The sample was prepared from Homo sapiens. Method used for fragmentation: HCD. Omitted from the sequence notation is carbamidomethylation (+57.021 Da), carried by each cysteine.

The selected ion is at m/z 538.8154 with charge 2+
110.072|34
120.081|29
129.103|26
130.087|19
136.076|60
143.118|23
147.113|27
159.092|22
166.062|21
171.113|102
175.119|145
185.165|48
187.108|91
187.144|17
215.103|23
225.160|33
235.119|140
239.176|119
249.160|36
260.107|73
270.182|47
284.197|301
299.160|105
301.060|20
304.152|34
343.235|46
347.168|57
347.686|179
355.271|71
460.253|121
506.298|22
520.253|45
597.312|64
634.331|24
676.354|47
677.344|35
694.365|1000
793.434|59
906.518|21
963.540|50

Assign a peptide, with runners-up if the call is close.
IGLVPHLGDR (99%)

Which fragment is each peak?
| m/z | ion |
|---|---|
| 110.07 | imm(H) |
| 143.12 | a2+ |
| 171.11 | b2+ |
| 175.12 | y1+ |
| 235.12 | internal PH |
| 270.18 | internal GLV |
| 284.20 | b3+ |
| 299.16 | y5++ |
| 347.17 | y3+ |
| 347.69 | y6++ |
| 460.25 | y4+ |
| 520.25 | internal PHLGD |
| 597.31 | y5+ |
| 676.35 | y6-H2O+ |
| 677.34 | y6-NH3+ |
| 694.37 | y6+ |
| 793.43 | y7+ |
| 906.52 | y8+ |
| 963.54 | y9+ |